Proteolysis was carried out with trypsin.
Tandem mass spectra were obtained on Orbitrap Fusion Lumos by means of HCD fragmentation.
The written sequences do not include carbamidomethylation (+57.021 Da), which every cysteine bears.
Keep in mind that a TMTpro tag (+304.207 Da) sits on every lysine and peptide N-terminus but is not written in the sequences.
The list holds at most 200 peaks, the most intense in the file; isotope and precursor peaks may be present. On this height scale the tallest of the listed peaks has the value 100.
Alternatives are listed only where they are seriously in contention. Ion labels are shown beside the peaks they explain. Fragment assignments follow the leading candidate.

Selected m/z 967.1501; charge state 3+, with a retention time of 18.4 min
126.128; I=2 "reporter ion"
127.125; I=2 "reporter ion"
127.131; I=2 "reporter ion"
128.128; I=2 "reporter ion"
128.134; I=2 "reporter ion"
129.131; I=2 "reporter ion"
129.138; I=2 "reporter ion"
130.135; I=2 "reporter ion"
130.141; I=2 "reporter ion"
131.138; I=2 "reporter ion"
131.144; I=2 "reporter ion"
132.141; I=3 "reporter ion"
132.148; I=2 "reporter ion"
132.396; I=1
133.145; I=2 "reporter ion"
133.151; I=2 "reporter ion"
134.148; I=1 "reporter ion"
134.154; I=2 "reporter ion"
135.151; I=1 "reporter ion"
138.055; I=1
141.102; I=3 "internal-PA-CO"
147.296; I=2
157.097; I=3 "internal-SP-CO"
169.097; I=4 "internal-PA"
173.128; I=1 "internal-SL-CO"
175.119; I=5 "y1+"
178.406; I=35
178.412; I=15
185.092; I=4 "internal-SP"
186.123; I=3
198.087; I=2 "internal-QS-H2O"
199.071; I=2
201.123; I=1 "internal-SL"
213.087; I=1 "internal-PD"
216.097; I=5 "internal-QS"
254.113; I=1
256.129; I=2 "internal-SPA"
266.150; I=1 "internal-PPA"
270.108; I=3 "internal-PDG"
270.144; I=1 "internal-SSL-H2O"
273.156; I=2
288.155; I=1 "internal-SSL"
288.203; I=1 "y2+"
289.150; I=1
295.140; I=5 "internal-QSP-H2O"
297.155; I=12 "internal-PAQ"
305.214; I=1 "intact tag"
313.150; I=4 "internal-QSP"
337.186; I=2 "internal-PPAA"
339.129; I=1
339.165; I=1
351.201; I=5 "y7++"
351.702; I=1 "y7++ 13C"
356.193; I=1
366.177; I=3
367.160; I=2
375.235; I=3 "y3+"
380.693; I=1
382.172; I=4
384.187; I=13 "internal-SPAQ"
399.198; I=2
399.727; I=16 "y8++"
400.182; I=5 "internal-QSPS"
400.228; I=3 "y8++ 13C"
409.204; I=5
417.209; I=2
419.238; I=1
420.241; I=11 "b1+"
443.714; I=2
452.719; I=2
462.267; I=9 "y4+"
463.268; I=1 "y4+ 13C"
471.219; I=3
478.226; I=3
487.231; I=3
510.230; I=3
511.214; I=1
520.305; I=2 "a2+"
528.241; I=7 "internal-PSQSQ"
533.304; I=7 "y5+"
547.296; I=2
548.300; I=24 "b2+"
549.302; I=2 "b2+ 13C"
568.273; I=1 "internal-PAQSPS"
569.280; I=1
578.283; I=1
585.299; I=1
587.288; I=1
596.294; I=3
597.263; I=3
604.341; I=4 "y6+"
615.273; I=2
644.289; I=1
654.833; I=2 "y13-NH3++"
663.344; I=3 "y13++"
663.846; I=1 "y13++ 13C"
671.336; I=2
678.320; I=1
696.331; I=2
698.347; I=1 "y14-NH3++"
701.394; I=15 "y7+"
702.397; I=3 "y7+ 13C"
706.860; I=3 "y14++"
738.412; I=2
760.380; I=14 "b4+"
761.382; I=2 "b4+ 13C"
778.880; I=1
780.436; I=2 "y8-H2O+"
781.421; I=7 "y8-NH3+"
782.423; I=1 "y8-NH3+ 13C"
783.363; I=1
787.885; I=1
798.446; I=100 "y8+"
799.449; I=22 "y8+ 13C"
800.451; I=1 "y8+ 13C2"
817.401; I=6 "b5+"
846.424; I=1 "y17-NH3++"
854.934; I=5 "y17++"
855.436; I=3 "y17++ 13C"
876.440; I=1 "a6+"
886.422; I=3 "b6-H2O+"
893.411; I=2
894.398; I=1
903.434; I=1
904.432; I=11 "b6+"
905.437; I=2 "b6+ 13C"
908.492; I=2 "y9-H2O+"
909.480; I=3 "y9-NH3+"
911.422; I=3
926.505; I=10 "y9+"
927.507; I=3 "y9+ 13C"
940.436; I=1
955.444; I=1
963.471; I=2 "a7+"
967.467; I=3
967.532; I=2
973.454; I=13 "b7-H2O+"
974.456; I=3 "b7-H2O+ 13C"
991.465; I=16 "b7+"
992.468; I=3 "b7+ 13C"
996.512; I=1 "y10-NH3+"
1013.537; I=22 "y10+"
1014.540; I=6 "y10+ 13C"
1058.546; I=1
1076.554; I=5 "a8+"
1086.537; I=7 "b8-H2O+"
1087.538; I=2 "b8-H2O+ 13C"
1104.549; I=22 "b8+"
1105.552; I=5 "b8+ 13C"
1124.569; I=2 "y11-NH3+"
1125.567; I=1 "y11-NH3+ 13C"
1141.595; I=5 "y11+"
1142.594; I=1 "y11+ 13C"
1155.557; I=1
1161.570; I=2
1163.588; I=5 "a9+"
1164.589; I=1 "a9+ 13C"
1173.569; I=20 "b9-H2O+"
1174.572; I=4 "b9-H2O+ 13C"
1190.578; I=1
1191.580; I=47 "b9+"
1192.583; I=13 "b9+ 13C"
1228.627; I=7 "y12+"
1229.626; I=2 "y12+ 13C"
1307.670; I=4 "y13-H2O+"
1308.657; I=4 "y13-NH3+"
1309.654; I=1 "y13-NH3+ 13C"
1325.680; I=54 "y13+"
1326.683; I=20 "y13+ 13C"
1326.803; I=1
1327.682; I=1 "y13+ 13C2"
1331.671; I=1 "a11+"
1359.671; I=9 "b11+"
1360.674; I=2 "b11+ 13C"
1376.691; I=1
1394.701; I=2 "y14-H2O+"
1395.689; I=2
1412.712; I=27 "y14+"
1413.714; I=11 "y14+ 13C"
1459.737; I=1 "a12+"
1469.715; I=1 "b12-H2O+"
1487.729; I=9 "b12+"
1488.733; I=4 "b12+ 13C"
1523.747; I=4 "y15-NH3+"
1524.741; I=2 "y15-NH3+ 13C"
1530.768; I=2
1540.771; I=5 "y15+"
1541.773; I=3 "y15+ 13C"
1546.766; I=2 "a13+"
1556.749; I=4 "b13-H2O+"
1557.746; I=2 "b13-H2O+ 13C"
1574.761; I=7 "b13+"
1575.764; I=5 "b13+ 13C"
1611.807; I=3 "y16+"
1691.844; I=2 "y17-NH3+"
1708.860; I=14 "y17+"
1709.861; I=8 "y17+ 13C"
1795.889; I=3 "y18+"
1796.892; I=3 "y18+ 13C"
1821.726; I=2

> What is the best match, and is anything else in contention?
DQPDGSSLSPAQSPSQSQPPAASSLR
Est. probability: 0.99

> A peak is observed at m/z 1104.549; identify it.
Ion: b8+. m/z: 1104.549. Corresponds to the first 8 residues (DQPDGSSL), charge 1+.

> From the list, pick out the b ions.
b1, b2, b4, b5, b6, b7, b8, b9, b11, b12 and b13.

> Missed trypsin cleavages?
It has none.

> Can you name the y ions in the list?
y1, y2, y3, y4, y5, y6, y7, y8, y9, y10, y11, y12, y13, y14, y15, y16, y17 and y18.